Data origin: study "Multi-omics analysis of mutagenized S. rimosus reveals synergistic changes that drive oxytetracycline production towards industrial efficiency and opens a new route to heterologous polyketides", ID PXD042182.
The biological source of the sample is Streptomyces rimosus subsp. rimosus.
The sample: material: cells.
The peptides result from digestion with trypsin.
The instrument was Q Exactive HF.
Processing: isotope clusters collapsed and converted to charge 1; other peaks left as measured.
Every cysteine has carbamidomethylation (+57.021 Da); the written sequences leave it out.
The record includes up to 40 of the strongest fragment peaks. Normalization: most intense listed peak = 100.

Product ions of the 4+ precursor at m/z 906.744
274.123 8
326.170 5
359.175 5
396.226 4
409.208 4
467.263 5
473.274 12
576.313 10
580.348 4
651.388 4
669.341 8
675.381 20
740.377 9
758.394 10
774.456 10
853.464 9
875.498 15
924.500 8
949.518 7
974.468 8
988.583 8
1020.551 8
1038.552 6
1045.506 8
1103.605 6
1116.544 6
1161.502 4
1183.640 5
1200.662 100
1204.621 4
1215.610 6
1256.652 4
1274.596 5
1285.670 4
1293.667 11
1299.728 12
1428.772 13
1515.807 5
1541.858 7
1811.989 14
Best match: MAAPGGAIALAGGTTAFALAQQLLEVPDLTVVTNSVR (90%)
Modified residues: none; Formula: C160H267N43O50S; Theoretical neutral mass: 3622.9393 Da; Explained intensity: 70%; Stretches of unproven order: M1-A3, P4-I8, T14-L23, T33-R37
Fragment ions: 274.123 -> b(3) | 326.170 -> int. EVP | 396.226 -> int. PGGAI | 467.263 -> int. PGGAIA | 576.313 -> y(5) | 669.341 -> b(8) | 675.381 -> y(6) | 740.377 -> b(9) | 774.456 -> y(7) | 853.464 -> b(10) | 875.498 -> y(8) | 924.500 -> b(11) | 988.583 -> y(9) | 1038.552 -> b(13) | 1103.605 -> y(10) | 1183.640 -> y(11)-NH3 | 1200.662 -> y(11) | 1293.667 -> b(16)-H2O | 1299.728 -> y(12) | 1428.772 -> y(13) | 1541.858 -> y(14)